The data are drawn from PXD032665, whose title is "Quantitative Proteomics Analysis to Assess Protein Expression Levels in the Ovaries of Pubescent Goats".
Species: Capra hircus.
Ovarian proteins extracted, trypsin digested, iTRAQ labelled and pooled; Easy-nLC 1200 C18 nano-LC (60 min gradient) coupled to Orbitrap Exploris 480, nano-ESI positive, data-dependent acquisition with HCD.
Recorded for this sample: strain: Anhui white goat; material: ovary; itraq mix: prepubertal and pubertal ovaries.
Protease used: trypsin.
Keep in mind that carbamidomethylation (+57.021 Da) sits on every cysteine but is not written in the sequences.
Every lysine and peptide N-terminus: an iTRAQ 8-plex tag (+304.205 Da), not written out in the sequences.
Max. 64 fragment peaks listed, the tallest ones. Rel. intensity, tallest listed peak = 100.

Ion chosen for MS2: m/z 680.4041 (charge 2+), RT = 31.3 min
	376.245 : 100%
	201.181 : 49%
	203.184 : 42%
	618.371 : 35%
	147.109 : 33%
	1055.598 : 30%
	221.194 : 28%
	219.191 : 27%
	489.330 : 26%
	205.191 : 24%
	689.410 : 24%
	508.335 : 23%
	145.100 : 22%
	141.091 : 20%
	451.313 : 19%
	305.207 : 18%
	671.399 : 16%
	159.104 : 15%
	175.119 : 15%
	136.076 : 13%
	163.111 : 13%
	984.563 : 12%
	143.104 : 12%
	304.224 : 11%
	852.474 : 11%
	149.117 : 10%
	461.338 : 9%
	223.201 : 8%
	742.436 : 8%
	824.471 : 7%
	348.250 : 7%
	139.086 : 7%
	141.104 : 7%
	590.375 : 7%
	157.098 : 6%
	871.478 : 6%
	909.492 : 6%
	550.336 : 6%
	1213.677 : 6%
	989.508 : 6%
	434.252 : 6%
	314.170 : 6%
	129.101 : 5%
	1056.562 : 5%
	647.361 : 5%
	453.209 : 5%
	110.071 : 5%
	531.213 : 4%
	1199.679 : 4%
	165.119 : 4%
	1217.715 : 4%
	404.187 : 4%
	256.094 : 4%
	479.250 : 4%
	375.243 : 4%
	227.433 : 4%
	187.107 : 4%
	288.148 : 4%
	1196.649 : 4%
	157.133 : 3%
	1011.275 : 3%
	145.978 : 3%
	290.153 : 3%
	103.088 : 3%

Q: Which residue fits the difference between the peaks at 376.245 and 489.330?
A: Delta = 113.085; match: leucine or isoleucine (L/I) (residue mass 113.084).

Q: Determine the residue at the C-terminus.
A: It is lysine (K).

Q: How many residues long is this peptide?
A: Peptide length = 7 residues.

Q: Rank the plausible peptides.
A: AIEAYGK - confident

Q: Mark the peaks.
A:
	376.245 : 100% b1
	201.181 : 49% ?
	203.184 : 42% ?
	618.371 : 35% b3
	147.109 : 33% ?
	1055.598 : 30% ?
	221.194 : 28% ?
	219.191 : 27% ?
	489.330 : 26% b2
	205.191 : 24% ?
	689.410 : 24% b4
	508.335 : 23% y2
	145.100 : 22% ?
	141.091 : 20% ?
	451.313 : 19% y1
	305.207 : 18% ?
	671.399 : 16% y3
	159.104 : 15% ?
	175.119 : 15% ?
	136.076 : 13% imm. Y
	163.111 : 13% ?
	984.563 : 12% y6
	143.104 : 12% ?
	304.224 : 11% ?
	852.474 : 11% b5
	149.117 : 10% ?
	461.338 : 9% a2
	223.201 : 8% ?
	742.436 : 8% y4
	824.471 : 7% a5
	348.250 : 7% a1
	139.086 : 7% ?
	141.104 : 7% ?
	590.375 : 7% a3
	157.098 : 6% ?
	871.478 : 6% y5
	909.492 : 6% b6
	550.336 : 6% ?
	1213.677 : 6% ?
	989.508 : 6% ?
	434.252 : 6% ?
	314.170 : 6% IEA internal
	129.101 : 5% ?
	1056.562 : 5% ?
	647.361 : 5% ?
	453.209 : 5% ?
	110.071 : 5% ?
	531.213 : 4% ?
	1199.679 : 4% ?
	165.119 : 4% ?
	1217.715 : 4% ?
	404.187 : 4% ?
	256.094 : 4% ?
	479.250 : 4% ?
	375.243 : 4% ?
	227.433 : 4% ?
	187.107 : 4% ?
	288.148 : 4% ?
	1196.649 : 4% ?
	157.133 : 3% ?
	1011.275 : 3% ?
	145.978 : 3% ?
	290.153 : 3% ?
	103.088 : 3% ?

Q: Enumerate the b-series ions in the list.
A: b1, b2, b3, b4, b5 and b6.

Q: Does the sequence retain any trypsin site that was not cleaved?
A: No site was missed.

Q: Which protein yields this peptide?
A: Sarcoglycan delta (SGCD, A0A452F9L4), residues 130 to 136 (other genes whose proteins hold it: 1).